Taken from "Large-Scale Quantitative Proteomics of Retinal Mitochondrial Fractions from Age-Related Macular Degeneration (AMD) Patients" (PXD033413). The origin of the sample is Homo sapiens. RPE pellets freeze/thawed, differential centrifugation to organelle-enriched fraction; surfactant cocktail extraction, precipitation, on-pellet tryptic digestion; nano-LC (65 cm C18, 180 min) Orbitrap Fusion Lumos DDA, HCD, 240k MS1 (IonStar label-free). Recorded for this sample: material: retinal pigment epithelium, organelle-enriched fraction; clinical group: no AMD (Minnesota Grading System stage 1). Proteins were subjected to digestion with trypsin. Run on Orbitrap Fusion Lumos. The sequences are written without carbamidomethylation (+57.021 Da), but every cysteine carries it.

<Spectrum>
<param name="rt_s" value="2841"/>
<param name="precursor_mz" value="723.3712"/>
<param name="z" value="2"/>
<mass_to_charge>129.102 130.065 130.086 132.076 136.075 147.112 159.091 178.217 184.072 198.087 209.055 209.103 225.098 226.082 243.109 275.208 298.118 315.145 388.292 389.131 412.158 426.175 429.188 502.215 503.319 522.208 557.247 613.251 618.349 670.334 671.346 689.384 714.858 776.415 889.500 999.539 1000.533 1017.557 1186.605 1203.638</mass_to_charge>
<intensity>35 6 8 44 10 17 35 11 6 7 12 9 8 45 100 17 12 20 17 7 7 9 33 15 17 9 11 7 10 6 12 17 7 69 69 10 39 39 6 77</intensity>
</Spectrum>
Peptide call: NQWQLSADDLKK
Estimated confidence: 99%
Mods: none
Chemical formula: C63H100N18O21
Explained intensity: 81%
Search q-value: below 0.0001
Taxon: Homo sapiens
Residues the ladder does not order: N1-Q2
Labelled peaks: 147.112 is y1 | 275.208 is y2 | 388.292 is y3 | 503.319 is y4 | 618.349 is y5 | 689.384 is y6 | 776.415 is y7 | 889.500 is y8 | 1017.557 is y9 | 1203.638 is y10 | 243.109 is b2 | 429.188 is b3 | 557.247 is b4 | 670.334 is b5 | 129.102 is y1-H2O | 130.086 is y1-NH3 | 999.539 is y9-H2O | 1000.533 is y9-NH3 | 1186.605 is y10-NH3 | 225.098 is b2-H2O | 226.082 is b2-NH3 | 412.158 is b3-NH3 | 714.858 is prec-NH3++ | 315.145 is int. QW | 389.131 is int. SADD | 159.091 is immonium W